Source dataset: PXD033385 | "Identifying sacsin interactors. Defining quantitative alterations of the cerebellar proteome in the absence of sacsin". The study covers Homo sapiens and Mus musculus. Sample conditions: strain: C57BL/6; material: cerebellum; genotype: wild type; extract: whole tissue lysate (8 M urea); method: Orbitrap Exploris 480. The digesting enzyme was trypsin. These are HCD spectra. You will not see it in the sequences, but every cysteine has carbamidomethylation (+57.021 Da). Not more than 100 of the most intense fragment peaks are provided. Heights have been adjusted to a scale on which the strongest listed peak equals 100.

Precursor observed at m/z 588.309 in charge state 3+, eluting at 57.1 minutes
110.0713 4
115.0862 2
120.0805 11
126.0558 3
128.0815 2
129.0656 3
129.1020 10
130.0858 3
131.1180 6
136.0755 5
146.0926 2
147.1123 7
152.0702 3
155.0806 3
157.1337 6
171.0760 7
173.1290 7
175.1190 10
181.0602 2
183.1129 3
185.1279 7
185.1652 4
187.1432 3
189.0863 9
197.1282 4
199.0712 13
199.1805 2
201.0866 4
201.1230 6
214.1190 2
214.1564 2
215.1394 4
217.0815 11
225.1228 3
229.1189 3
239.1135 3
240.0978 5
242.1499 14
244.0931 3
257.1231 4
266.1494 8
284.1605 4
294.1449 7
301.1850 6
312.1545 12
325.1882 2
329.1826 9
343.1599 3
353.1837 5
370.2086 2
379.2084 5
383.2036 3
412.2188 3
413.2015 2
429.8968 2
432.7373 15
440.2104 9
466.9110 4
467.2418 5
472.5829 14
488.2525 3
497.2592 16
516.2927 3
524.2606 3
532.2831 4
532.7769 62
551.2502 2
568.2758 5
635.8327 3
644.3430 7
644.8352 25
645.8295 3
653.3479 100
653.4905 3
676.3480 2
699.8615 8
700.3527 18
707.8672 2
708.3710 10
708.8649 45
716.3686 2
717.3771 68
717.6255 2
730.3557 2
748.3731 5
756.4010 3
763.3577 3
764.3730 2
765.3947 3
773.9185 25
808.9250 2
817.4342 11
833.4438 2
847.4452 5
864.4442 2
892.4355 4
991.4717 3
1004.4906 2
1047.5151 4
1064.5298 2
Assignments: y1 +R (175.1190); y3 +GF (379.2084); y6 +TRE (765.3947); y6²⁺ (383.2036); y7²⁺ +V (432.7373); y8²⁺ +E (497.2592); y9²⁺ +A (532.7769); y11²⁺ +QL (653.3479); y12²⁺ +Q (717.3771); y13²⁺ +L (773.9185); y14²⁺ +S (817.4342); b2 +ES (217.0815); y6-NH3 (748.3731); y7-NH3 (847.4452); y8-H2O²⁺ (488.2525); y9-NH3 (1047.5151); y9-NH3²⁺ (524.2606); y11-H2O²⁺ (644.3430); y11-NH3²⁺ (644.8352); y12-H2O²⁺ (708.3710); y12-NH3²⁺ (708.8649); y14-NH3²⁺ (808.9250); b2-H2O (199.0712); b3-H2O (312.1545); b4-H2O (440.2104); b5-H2O (568.2758); a2 (189.0863); internal LA-CO (157.1337); internal SL-CO (173.1290); internal SL-H2O (183.1129); internal LA (185.1279); internal AE (201.0866); internal SL (201.1230); internal LQ-CO (214.1564); internal EV (229.1189); internal LQ (242.1499); internal QQ (257.1231); internal SLQ (329.1826); internal LQQ (370.2086); imm. F (120.0805)
Hits:
1. ESLQQLAEVTREGFR [very strong, 99%]
PTMs: none
Monoisotopic mass: 1761.9010 Da
Share of listed intensity explained: 70%
Cleavages seen: 10 of 14
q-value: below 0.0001
Protein's organism: Mus musculus
Measured neutral mass: 1761.905 Da
Residues whose order the peaks leave open: Q5-L6, T10-E12, G13-F14